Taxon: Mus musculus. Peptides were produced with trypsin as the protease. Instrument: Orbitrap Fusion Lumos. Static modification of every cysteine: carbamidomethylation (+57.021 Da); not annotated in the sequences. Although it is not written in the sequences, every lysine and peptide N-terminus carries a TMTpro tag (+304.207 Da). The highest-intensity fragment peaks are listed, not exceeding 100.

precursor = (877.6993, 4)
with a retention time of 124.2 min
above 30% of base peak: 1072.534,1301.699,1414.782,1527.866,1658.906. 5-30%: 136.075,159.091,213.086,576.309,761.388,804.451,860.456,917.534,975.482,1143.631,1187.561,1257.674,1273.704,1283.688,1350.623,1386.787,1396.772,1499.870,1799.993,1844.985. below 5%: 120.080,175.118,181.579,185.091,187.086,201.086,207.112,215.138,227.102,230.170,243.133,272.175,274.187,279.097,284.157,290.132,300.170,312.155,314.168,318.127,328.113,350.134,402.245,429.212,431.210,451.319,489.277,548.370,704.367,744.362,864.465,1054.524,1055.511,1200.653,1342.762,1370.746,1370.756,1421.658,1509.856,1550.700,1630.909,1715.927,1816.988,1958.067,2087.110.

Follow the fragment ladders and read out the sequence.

The precursor ion (m/z 877.6993, charge 4+) has a neutral mass of 3506.768 Da.

For the y series, read from the C-terminus and start from water plus a proton (19.018):
y1 175.118: +156.100 = R
y2 274.187: +99.069 = V
y3 402.245: +128.058 = Q
y4 489.277: +87.032 = S
y5 576.309: +87.032 = S
y6 704.367: +128.058 = Q
y7 761.388: +57.021 = G
y8 860.456: +99.068 = V
y9 975.482: +115.026 = D
y10 1072.534: +97.052 = P
y11 1187.561: +115.027 = D
y12 1350.623: +163.062 = Y
y13 1421.658: +71.035 = A
y14 1550.700: +129.042 = E
Difference between MH+ and the last y ion: 1957.08 = a gap, not read here

b ladder (N-terminus first), start = proton (1.007):
b 804.451: +803.444 = a gap, not read here
b 917.534: +113.083 = L/I
b 1143.631: +226.097 = a gap, perhaps E + P
b 1200.653: +57.022 = G
b 1301.699: +101.046 = T
b 1414.782: +113.083 = L/I
b 1527.866: +113.084 = L/I
b 1658.906: +131.040 = M
b 1844.985: +186.079 = W
b 1958.067: +113.082 = L/I
b 2087.110: +129.043 = E

The steps fix [803.444]L[226.097]GTLLMWLEAYDPDVGQSSQVR, where a mass stands for residues that they leave open. Leu and Ile weigh the same, so both are written L.

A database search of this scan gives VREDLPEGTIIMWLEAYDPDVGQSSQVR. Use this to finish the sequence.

- [+304.2071]-VRED: calculated 803.446, observed 803.444
- PE: calculated 226.095, observed 226.097
Whole peptide: calculated 3506.768 Da, measured 3506.768.

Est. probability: 0.99
Identified fragments:
immonium Y	136.075
immonium W	159.091
y1	175.118
int(DP-CO)	185.091
int(EA)	201.086
int(DP)	213.086
int(TI)	215.138
int(PE)	227.102
int(LE)	243.133
int(WL-CO)	272.175
y2	274.187
int(YD)	279.097
int(MW-CO)	290.132
int(WL)	300.170
int(PDV)	312.155
int(LEA)	314.168
int(MW)	318.127
int(DPD)	328.113
int(AYD)	350.134
y3	402.245
int(WLE)	429.212
int(IMW)	431.210
y4	489.277
y5	576.309
y6	704.367
y7-NH3	744.362
y7	761.388
b4	804.451
y8	860.456
b5	917.534
y9	975.482
y10-H2O	1054.524
y10-NH3	1055.511
y10	1072.534
b7	1143.631
y11	1187.561
b8	1200.653
a9	1273.704
b9-H2O	1283.688
b9	1301.699
y12	1350.623
a10	1386.787
b10-H2O	1396.772
b10	1414.782
y13	1421.658
a11	1499.870
b11-H2O	1509.856
b11	1527.866
y14	1550.700
a12	1630.909
b12	1658.906
a13	1816.988
b13	1844.985
b14	1958.067
b15	2087.110